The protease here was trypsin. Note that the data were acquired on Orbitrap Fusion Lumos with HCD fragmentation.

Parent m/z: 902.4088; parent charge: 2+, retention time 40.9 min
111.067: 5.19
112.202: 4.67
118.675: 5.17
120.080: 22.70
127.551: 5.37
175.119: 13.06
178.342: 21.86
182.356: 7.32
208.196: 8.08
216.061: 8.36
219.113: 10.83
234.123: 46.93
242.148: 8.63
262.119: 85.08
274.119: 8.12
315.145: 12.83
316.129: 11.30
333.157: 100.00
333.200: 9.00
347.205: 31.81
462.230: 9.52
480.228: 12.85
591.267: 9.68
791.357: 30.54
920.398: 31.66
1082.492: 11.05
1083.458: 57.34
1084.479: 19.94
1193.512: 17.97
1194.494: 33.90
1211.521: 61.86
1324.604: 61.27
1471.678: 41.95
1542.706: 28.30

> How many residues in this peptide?
15 residues in total.

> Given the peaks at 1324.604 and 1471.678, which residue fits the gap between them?
The separation is 147.074, consistent with phenylalanine (F) at residue mass 147.068.

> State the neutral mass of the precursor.
Evaluating 2 × (m/z − 1.00728) gives 1802.803 Da.

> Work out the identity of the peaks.
y1 at 175.12; y3 at 347.21; y4 at 462.23; y5 at 591.27; y7 at 791.36; y8 at 920.40; y9 at 1083.46; y10 at 1211.52; y11 at 1324.60; y12 at 1471.68; y13 at 1542.71; b2 at 262.12; b3 at 333.16; b4 at 480.23; y10-H2O at 1193.51; y10-NH3 at 1194.49; b3-H2O at 315.15; b3-NH3 at 316.13; a2 at 234.12; internal FA at 219.11; immonium F at 120.08

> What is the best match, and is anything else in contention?
NFAFIQYEAQ(deam)EDATR
Confidence: probable